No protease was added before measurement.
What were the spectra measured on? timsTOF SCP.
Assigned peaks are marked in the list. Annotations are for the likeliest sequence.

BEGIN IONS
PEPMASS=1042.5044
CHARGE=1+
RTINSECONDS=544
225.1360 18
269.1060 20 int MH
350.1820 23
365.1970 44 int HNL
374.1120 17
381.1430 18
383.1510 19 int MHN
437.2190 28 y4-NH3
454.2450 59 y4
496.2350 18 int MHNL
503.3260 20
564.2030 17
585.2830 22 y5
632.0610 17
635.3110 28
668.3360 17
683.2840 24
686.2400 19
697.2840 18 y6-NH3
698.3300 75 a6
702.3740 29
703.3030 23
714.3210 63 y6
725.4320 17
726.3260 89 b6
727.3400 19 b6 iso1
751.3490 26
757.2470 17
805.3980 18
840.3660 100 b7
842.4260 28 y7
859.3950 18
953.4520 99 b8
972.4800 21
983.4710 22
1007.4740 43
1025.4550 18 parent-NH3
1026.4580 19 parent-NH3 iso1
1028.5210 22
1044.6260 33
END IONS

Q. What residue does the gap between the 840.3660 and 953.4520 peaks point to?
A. Gap of 113.0860 observed, consistent with residue mass 113.0841 for leucine or isoleucine (L/I).

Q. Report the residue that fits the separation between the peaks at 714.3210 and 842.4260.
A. The gap comes to 128.1050. The residue that fits is lysine (K), residue mass 128.0950.

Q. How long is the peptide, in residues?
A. It has 9 residues.

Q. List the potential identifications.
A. AEKEMHNLA
ID confidence: 0.99

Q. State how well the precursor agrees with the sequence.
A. The calculated value is m/z 1042.4986, and the resulting error is +5.6 ppm.

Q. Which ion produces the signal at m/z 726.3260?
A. m/z 726.3260 represents b6, namely the first 6 residues (AEKEMH), charge 1+.